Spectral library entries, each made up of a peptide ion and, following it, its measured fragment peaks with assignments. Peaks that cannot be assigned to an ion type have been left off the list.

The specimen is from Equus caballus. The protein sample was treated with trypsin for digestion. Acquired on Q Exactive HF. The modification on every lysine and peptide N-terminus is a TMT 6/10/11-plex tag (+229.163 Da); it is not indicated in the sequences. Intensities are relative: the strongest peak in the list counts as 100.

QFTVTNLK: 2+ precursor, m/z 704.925
BEGIN PEAKS
120.081=12 = Imm-F
230.170=100 = whole tag
330.233=16 = a1
358.228=33 = b1
376.275=40 = y1
489.359=9 = y2
505.296=12 = b2
603.402=12 = y3
606.343=21 = b3
696.420=9 = precursor-NH3^2
803.519=8 = y5
806.461=7 = b5
904.565=10 = y6
920.504=8 = b6
1033.584=5 = b7
1051.636=14 = y7
END PEAKS
Match confidence: almost certain

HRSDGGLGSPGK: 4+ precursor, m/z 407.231
BEGIN PEAKS
110.072=48 = Imm-H
230.170=32 = whole tag
265.678=32 = y3^2
363.198=17 = b4^2
376.275=26 = y1
383.193=4 = b5-NH3^2
391.708=5 = b5^2
411.706=6 = b6-NH3^2
420.219=26 = b6^2
433.297=100 = y2
451.265=4 = y8^2
476.761=15 = b7^2
505.272=23 = b8^2
530.350=20 = y3
539.783=9 = b9-H2O^2
548.789=5 = b9^2
822.405=8 = b6-NH3
839.433=5 = b6
END PEAKS
Match confidence: almost certain

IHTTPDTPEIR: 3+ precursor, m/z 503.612
BEGIN PEAKS
110.072=41 = Imm-H
175.119=11 = y1
230.170=100 = whole tag
240.660=8 = b2^2
282.178=7 = b3-H2O^2
288.203=8 = y2
315.259=5 = a1
343.254=13 = b1
480.312=9 = b2
514.298=7 = y4
615.345=10 = y5
730.372=5 = y6
827.425=6 = y7
END PEAKS
Match confidence: almost certain

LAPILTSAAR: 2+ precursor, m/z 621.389
BEGIN PEAKS
112.087=9 = Imm-R-NH3
158.092=18 = y1-NH3
175.119=63 = y1
183.149=8 = PI-CO internal
211.144=7 = PI internal
229.129=12 = y2-NH3
230.170=100 = whole tag
282.181=6 = API internal
300.167=6 = y3-NH3
315.259=36 = a1
324.228=6 = PIL internal
343.254=65 = b1
386.296=14 = a2
404.226=5 = y4
414.291=56 = b2
505.272=5 = y5
511.345=5 = b3
596.434=8 = a4
612.388=7 = precursor-H2O^2
618.358=8 = y6
624.428=45 = b4
731.440=6 = y7
737.512=19 = b5
828.493=62 = y8
899.531=47 = y9
925.592=6 = b7
END PEAKS
Match confidence: almost certain